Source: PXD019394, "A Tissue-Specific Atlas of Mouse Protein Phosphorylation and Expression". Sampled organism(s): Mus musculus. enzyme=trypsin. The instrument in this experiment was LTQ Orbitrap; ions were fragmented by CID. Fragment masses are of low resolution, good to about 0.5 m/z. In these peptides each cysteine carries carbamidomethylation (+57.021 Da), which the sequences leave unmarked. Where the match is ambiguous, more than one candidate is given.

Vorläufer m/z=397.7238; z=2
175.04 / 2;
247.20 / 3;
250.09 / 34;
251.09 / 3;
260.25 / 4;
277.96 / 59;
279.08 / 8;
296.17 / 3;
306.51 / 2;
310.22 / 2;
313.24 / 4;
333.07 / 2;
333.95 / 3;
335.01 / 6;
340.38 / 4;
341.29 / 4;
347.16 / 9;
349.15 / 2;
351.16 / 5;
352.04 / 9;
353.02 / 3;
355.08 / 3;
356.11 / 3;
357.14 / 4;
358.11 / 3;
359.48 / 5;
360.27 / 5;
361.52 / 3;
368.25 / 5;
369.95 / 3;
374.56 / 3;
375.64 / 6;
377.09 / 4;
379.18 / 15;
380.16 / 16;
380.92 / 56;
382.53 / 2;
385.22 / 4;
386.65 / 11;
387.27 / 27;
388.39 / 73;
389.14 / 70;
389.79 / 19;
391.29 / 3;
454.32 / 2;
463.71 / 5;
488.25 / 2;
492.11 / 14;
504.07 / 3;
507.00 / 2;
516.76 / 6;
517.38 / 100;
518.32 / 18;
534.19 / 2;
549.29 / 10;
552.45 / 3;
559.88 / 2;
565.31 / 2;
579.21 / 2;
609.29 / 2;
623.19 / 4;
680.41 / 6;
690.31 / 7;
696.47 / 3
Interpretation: NYGITVK [moderate, 80%]; alternatively none of these [very weak, 20%]
Measured neutral mass: 793.433 Da
Fragment ions: {"250.09": "a2", "277.96": "b2", "335.01": "b3", "347.16": "y3", "388.39": "prec-H2O^2", "517.38": "y5", "518.32": "y5+i", "549.29": "b5", "680.41": "y6"}